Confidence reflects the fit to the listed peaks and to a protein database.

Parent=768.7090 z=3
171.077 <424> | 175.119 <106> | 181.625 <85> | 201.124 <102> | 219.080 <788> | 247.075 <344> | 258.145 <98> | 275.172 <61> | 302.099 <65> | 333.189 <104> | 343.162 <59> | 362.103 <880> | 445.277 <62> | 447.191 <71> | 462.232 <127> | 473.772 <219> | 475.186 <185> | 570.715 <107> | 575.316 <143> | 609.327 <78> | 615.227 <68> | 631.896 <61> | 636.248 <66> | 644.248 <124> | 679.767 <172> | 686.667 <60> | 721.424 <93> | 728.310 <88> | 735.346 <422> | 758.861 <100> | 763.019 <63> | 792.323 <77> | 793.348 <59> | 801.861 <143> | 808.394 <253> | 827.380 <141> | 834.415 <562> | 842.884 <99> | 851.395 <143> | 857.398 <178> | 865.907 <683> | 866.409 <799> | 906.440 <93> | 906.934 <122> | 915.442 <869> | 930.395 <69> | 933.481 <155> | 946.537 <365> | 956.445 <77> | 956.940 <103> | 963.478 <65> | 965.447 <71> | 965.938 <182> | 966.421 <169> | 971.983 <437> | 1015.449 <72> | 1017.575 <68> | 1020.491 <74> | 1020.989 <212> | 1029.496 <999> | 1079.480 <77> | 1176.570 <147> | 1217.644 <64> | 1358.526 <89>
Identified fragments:
175.119  y1+
302.099  b3+
333.189  y3+
462.232  y4+
575.316  y5+
615.227  b6+
728.310  b7+
735.346  y6+
827.380  b8+
834.415  y7+
933.481  y8+
1176.570  y10+
Proposed peptide: GEDPSELVTTVDQVVC(+57.02)LESAR [confident, 99%]
PTMs: carbamidomethylation on C16
Calculated mass: 2303.0951 Da
Error: +4.4 ppm
Bonds covered: 12 of 20
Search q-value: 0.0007

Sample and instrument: Source species: Cricetulus griseus. Sample conditions: strain: CHO-K1GS (non-antibody producing); material: cell pellet; medium: CD FortiCHO with 4 mM L-glutamine; treatment: cycloheximide before harvest; dose: 100 µg/ml for 5 min; time: 96 h (exponential phase). Protein cleavage by trypsin. Acquisition details: instrument Orbitrap Eclipse, fragmentation HCD.